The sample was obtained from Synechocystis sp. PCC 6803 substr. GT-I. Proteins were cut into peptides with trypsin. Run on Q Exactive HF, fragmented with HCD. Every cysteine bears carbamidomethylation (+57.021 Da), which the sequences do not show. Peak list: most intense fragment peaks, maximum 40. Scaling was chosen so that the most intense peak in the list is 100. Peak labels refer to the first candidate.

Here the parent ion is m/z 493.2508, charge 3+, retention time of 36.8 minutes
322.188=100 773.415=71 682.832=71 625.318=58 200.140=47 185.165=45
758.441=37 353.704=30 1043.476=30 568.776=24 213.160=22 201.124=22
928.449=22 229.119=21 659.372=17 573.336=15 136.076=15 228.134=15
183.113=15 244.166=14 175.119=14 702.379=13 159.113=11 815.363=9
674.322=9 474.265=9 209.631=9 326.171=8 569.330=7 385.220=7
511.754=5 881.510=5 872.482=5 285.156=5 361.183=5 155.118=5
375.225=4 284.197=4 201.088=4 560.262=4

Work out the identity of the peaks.
175.119 [y1], 322.188 [y2], 353.704 [y5^2], 511.754 [y8^2], 568.776 [y9^2], 625.318 [y10^2], 682.832 [y11^2], 229.119 [b2], 560.262 [y9-NH3^2], 674.322 [y11-NH3^2], 201.124 [a2], 200.140 [LN-CO internal], 228.134 [LN internal], 385.220 [DIR internal]

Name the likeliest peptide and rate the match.
IDLNNSDIRDFR - 0.99